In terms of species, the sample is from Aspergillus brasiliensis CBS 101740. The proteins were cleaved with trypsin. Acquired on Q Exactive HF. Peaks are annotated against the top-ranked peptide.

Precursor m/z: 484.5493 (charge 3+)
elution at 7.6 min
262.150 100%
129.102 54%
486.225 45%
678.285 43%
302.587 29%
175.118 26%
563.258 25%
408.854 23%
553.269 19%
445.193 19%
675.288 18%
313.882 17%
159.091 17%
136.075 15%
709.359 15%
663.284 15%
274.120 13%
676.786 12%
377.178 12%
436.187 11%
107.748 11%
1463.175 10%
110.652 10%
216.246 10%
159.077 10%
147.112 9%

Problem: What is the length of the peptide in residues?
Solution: Residues: 11.

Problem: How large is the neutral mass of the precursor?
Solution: Taking the proton mass 1.00728 off the m/z and then multiplying by 3 gives 1450.626 Da.

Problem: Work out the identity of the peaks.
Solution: 159.09 is imm W | 175.12 is y1 | 262.15 is y2 | 377.18 is y3 | 436.19 is b7-18^2+ | 445.19 is b7^2+ | 486.23 is b4 | 563.26 is y4 | 676.79 is y10^2+ | 678.29 is y5

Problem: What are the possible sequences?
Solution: VDRDC(+57.02)KDWDSR
Confidence in the match: 0.99